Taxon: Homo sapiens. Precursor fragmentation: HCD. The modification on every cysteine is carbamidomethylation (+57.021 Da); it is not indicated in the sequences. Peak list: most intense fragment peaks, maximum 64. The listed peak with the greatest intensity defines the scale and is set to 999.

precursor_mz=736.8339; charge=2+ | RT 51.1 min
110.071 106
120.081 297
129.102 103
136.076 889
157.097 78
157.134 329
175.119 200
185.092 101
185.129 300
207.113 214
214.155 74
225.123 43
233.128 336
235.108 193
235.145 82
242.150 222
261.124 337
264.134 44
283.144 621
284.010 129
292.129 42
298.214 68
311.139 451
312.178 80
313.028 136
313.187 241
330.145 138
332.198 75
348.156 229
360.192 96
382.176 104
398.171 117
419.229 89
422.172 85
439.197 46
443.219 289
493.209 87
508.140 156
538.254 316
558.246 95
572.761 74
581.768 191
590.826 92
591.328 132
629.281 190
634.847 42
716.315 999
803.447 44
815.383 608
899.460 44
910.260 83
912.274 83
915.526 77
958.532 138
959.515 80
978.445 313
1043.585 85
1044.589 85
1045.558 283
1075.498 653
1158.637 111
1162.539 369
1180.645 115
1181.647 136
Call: YFSPYVSADMHR
How sure: near certain, 99%
Modified residues: none | Calculated monoisotopic mass: 1471.6554 Da | Precursor mass error: -1.5 ppm | Backbone bonds with an ion: 10 of 11 | Organism: Homo sapiens | Precursor neutral mass: 1471.653 Da | Order not fixed by the main ion series: Y1-F2
Peak identities:
immonium H	110.071
immonium F	120.081
immonium Y	136.076
internal SP-CO	157.097
y1	175.119
internal SP	185.092
internal FS-CO	207.113
internal PY-CO	233.128
internal FS	235.108
internal PY	261.124
a2	283.144
b2	311.139
y2	312.178
internal SPY-H2O	330.145
internal SPY	348.156
internal PYV	360.192
b3	398.171
y3	443.219
y9 2+	538.254
y4	558.246
y10-H2O 2+	572.761
y10 2+	581.768
y5	629.281
y6	716.315
y7	815.383
y8	978.445
y9	1075.498
y10	1162.539